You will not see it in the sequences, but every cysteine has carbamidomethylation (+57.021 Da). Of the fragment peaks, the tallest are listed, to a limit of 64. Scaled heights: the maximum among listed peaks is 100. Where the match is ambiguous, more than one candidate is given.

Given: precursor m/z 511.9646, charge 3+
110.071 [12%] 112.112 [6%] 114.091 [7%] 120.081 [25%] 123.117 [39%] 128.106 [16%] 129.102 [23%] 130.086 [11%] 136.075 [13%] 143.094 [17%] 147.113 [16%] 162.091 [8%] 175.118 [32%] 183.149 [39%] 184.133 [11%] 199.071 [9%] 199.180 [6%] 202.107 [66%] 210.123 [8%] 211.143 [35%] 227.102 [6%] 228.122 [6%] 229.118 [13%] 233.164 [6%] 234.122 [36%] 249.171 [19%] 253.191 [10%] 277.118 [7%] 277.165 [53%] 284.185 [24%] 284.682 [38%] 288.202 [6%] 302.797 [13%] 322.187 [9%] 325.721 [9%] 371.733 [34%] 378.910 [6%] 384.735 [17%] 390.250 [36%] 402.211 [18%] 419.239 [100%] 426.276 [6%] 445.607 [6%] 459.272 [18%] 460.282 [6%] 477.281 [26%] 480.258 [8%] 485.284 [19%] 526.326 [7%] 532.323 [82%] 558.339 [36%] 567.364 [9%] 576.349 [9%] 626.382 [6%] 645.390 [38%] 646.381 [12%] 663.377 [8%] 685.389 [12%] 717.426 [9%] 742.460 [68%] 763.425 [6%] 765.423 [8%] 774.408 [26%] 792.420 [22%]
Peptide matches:
- [+26.0157]-IHISVSEPIIPFR, probability 0.85
Theoretical neutral mass: 1532.8715 Da
Mass error: +0.3 ppm
Explained intensity: 55%
Observed mass: 1532.872 Da
Residues whose order the peaks leave open: I1-H2, P8-I9
Fragment matches: y1 at 175.118, y2 at 322.187, y3 at 419.239, y3 2+ at 210.123, y4 at 532.323, y6 at 742.460, y6 2+ at 371.733, b2 at 277.165, b3 at 390.250, b4 at 477.281, b5 at 576.349, b6 at 663.377, b7 at 792.420, y3-NH3 at 402.211, b4-H2O at 459.272, b5-H2O at 558.339, b7-H2O at 774.408, a1 at 112.112, a2 at 249.171, internal-PI-CO at 183.149, internal-PI at 211.143, internal-EP at 227.102, H immonium at 110.071, F immonium at 120.081

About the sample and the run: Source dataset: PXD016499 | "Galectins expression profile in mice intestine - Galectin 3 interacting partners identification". The sample analysed here came from Mus musculus. Conditions of this sample: strain: C57BL/6; material: jejunum enterocytes. The enzyme used for digestion was trypsin. The method of fragmentation was HCD.